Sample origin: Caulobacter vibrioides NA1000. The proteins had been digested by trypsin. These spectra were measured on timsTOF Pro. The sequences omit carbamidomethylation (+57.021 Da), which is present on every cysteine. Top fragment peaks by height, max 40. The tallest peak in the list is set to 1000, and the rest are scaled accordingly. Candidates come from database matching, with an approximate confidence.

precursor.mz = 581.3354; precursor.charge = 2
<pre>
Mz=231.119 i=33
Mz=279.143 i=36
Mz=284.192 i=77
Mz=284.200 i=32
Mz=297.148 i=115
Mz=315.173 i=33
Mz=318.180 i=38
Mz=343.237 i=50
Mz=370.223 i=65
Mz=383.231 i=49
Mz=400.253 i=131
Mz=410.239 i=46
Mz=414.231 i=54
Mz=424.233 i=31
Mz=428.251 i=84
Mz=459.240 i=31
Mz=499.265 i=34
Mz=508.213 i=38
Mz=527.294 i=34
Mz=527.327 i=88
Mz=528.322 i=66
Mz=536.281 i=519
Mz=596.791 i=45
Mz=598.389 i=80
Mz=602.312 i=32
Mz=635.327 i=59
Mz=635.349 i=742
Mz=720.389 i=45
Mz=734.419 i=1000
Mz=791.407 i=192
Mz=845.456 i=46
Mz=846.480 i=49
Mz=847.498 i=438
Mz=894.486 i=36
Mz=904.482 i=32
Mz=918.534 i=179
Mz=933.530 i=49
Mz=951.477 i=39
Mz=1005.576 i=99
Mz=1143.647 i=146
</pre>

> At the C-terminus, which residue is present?
The residue is arginine (R).

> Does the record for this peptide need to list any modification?
Negative.

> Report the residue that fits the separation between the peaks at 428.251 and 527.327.
The spacing comes out at 99.076. That corresponds to valine (V), residue mass 99.068.

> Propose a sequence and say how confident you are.
GVSALVVPYTR (0.99)

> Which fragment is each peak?
536.281 = y(4), 635.349 = y(5), 318.180 = y(5)^2+, 734.419 = y(6), 847.498 = y(7), 918.534 = y(8), 1005.576 = y(9), 428.251 = b(5), 527.327 = b(6), 410.239 = b(5)-H2O, 400.253 = a(5)

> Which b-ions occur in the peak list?
b5 and b6.

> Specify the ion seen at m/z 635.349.
The peak at m/z 635.349 is the ion y(5), which here means the last 5 residues (VPYTR), charge 1+.

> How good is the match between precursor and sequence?
Using the theoretical m/z of 581.3350, one obtains an error of +0.8 ppm.